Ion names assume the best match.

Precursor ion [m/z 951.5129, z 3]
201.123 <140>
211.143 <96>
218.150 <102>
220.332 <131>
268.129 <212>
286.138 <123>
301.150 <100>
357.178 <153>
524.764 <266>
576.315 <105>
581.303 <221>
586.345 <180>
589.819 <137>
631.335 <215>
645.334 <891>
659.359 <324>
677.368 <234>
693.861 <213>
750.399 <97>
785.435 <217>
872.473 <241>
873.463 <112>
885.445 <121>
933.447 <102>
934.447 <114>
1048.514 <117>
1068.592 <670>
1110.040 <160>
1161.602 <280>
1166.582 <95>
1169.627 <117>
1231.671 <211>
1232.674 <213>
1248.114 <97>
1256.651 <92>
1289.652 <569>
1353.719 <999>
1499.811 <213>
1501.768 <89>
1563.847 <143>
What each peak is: 218.150 (y2), 785.435 (y7), 872.473 (y8), 1068.592 (y10), 1169.627 (y11), 1256.651 (y12), 1353.719 (y13), 677.368 (y13^2), 1563.847 (y15), 659.359 (b6), 885.445 (b8), 1048.514 (b9), 524.764 (b9^2), 1161.602 (b10), 581.303 (b10^2), 1289.652 (b11), 645.334 (b11^2), 693.861 (b12^2), 1499.811 (b13), 750.399 (b13^2), 201.123 (y2-NH3), 576.315 (y11-H2O^2), 211.143 (internal PL), 268.129 (internal PST-H2O), 286.138 (internal PST)
Proposed peptide: TGHILHPEYLQPLPSTPVSPIELDAK (0.99)
Mods: none; Chemical formula: C131H206N32O39; Monoisotopic mass: 2851.5120 Da; Matched intensity: 76%; Cleavages seen: 13 of 25; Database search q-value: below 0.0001; Taxon: Homo sapiens; Observed mass: 2851.517 Da; Stretches of unproven order: T1-H6, P7-E8, P17-V18, P20-D24, A25-K26

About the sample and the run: Taxonomy: Homo sapiens. Experimental condition: strain: HEK293; material: cell lysate; extract: GFP-Trap affinity pull-down. The proteins had been digested by trypsin. Instrument used: Q Exactive HF-X. Fragmentation used: HCD.